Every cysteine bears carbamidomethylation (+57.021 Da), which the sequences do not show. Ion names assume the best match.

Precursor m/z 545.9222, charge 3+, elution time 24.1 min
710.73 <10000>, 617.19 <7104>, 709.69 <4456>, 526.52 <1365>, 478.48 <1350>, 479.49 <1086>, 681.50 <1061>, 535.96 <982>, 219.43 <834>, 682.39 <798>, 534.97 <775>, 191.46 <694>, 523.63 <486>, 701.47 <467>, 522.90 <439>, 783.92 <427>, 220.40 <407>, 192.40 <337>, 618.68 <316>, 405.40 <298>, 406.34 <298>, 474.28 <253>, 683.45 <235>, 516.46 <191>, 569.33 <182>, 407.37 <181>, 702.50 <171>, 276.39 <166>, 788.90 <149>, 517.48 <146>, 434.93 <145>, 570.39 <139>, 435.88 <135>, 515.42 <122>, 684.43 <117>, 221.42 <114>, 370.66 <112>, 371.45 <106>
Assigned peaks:
478.48: y8++
534.97: y9++
709.69: y12++
219.43: b2
405.40: b4
681.50: b6
ID: AFGEYLSQSHPEN[+0.9840]R
Chance of being right: 65%
Not ruled out: AFGEYLSQ[+0.9840]SHPENR (confidence 15%)
Too few site-determining ions to place the modification firmly.

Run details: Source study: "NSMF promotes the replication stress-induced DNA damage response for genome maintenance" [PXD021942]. The biological material was derived from Homo sapiens. Sample conditions: strain: HEK293T; material: cell lysate; extract: FLAG-M2 immunoprecipitation, in-gel digest. Peptides were generated by digestion with trypsin. Fragmentation by CID; spectra measured on Orbitrap Fusion Lumos. Fragment tolerance: 0.5 m/z.